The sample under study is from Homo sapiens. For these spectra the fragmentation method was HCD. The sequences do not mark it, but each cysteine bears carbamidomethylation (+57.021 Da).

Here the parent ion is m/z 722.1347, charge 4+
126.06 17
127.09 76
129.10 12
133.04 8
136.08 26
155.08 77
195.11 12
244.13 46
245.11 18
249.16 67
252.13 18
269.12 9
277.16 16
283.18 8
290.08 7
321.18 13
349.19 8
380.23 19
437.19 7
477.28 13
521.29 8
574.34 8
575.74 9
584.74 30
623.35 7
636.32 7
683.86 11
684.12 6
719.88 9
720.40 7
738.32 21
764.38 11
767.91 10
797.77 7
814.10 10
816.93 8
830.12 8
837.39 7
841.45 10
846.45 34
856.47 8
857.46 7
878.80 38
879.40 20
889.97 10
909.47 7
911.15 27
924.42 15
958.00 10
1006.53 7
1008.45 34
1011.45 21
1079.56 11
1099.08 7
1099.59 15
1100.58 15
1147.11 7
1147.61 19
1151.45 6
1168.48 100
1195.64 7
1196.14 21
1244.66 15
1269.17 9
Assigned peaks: [(127.09, "a2"), (129.10, "y1-18"), (155.08, "b2"), (252.13, "b3"), (283.18, "internal PKG"), (349.19, "b4"), (380.23, "internal PKGP"), (477.28, "internal PKGPP"), (574.34, "internal PKGPPP"), (623.35, "y6"), (720.40, "y7"), (814.10, "y25^3"), (846.45, "y26^3"), (856.47, "b9"), (878.80, "y27^3"), (911.15, "y28^3"), (958.00, "b20^2"), (1269.17, "y26^2")]
Candidate: GPPPPGQPKN(+0.98)GGQPPPGQPKGPPPPPGQPK
Posterior probability: 65%
Could also be: GPPPPGQPKNGGQ(+0.98)PPPGQPKGPPPPPGQPK - 10%; GPPPPGQPKNGGQPPPGQ(+0.98)PKGPPPPPGQPK - 10%; something unlisted - 15%
Neutral mass: 2884.510 Da